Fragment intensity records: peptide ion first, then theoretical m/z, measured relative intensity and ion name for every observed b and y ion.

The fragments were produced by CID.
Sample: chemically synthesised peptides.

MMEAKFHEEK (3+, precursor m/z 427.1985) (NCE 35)
147.1128 1 y1
263.0883 7 b2
276.1554 5 y2
345.1663 1 y5^2+
392.1308 2 b3
405.1980 5 y3
409.2138 6 y6^2+
444.7323 13 y7^2+
502.7201 7 b8^2+
509.2536 38 y8^2+
542.2569 2 y4
567.2413 3 b9^2+
574.7739 100 y9^2+
689.3253 2 y5

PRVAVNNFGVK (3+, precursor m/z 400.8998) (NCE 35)
147.1128 8 y1
177.1184 1 b3^2+
212.6370 15 b4^2+
225.6392 2 y4^2+
246.1812 1 y2
254.1611 5 b2
262.1712 28 b5^2+
282.6606 3 y5^2+
303.2027 41 y3
319.1927 28 b6^2+
339.6821 21 y6^2+
353.2296 6 b3
376.2141 23 b7^2+
389.2163 100 y7^2+
424.2667 45 b4
449.7483 11 b8^2+
450.2711 32 y4
474.2691 1 y9^2+
478.2591 4 b9^2+
523.3351 28 b5
527.7933 7 b10^2+
552.3196 25 y10^2+
564.3140 28 y5
637.3780 7 b6
678.3569 44 y6
751.4210 5 b7
777.4254 3 y7

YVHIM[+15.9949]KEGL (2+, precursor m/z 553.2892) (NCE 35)
189.1234 1 y2
223.6341 2 y4^2+
263.1390 2 b2
400.1979 19 b3
422.2233 100 y7^2+
446.2609 5 y4
459.2311 7 b7^2+
471.7575 5 y8^2+
487.7419 7 b8^2+
513.2820 8 b4
593.2963 14 y5
660.3174 5 b5
706.3804 18 y6
788.4124 3 b6
843.4393 12 y7
917.4550 1 b7

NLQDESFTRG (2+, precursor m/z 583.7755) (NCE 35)
228.1343 21 b2
232.1404 7 y2
333.1881 16 y3
356.1928 21 b3
406.1827 2 y7^2+
470.2120 38 y8^2+
471.2198 15 b4
480.2565 23 y4
526.7540 27 y9^2+
546.2595 61 b9^2+
567.2885 48 y5
600.2624 11 b5
687.2944 16 b6
696.3311 29 y6
811.3581 83 y7
834.3629 7 b7
935.4105 5 b8
939.4166 100 y8